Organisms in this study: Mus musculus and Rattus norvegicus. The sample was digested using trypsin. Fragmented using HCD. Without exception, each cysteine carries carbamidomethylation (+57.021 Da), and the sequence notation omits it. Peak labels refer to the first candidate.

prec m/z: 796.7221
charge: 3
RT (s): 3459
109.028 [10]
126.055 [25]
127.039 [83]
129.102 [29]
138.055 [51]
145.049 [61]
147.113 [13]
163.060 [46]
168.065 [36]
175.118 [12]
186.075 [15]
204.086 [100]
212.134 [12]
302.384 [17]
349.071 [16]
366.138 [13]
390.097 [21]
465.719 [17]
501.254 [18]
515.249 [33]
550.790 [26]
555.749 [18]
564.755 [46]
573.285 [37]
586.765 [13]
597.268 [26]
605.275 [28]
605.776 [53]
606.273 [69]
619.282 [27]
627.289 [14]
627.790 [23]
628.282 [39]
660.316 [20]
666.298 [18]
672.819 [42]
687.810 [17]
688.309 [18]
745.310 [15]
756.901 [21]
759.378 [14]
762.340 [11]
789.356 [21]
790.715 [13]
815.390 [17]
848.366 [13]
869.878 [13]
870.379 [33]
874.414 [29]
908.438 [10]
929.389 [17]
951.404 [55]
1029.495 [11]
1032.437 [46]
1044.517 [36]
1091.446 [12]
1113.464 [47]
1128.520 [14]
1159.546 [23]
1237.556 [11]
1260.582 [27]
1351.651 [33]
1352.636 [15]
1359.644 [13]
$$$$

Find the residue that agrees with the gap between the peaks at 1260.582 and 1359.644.
gap=99.062; residue=valine (V); residue mass=99.068

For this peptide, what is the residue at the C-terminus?
Lysine [K].

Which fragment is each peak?
147.113 y1 | 573.285 y5 | 660.316 y6 | 759.378 y7 | 874.414 y8 | 1044.517 y10 | 1159.546 y11 | 1260.582 y12 | 1359.644 y13 | 745.310 b7 | 465.719 b9++ | 1029.495 b10 | 515.249 b10++ | 672.819 b13++ | 815.390 b16++ | 908.438 b18++ | 129.102 y1-H2O | 790.715 parent-H2O+++

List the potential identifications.
GSGREEEKGVVTN(+0.98)GLDVSPAEEK, 99%